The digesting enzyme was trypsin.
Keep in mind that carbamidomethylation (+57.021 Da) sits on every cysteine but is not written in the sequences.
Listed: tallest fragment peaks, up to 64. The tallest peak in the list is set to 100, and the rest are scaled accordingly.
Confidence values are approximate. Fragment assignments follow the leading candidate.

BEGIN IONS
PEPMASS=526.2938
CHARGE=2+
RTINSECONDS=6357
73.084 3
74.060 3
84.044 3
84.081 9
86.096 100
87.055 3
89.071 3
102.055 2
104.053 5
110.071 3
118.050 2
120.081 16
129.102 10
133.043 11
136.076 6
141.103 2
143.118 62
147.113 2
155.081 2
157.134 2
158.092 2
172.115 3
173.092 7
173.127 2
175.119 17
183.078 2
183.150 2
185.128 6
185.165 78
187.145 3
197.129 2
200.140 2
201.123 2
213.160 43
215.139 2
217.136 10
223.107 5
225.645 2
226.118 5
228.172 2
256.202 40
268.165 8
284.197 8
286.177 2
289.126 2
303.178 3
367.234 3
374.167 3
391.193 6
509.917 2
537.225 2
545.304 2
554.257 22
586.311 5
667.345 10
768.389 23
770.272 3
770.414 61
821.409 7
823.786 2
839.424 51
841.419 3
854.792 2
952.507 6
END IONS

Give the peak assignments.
{"175.119": "y1 +R", "391.193": "y3 +SE", "554.257": "y4 +Y", "667.345": "y5 +L", "768.389": "y6 +T", "839.424": "y7 +A", "952.507": "y8 +L", "213.160": "b2 +VL", "284.197": "b3 +A", "158.092": "y1-NH3", "374.167": "y3-NH3", "537.225": "y4-NH3", "821.409": "y7-H2O", "367.234": "b4-H2O", "185.165": "a2", "256.202": "a3", "155.081": "int. AT-H2O", "157.134": "int. LA-CO", "173.092": "int. AT", "185.128": "int. LA", "187.145": "int. TL-CO", "197.129": "int. TL-H2O", "215.139": "int. TL", "268.165": "int. LAT-H2O", "286.177": "int. LAT", "74.060": "T immonium", "84.044": "E-H2O immonium", "86.096": "L/I immonium", "102.055": "E immonium", "136.076": "Y immonium"}

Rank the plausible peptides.
#1 VLATLYSER 99%

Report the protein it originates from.
DUF262 domain-containing protein (B0X56_03290, A0ABD6QXV5, Helicobacter pylori), residues 98 to 106 (other genes whose proteins hold it: 3).

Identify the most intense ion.
The ion L/I immonium accounts for m/z 86.096: the immonium ion of leucine or isoleucine.

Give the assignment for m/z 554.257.
Ion: y4. m/z: 554.257. Corresponds to the last 4 residues (YSER), charge 1+.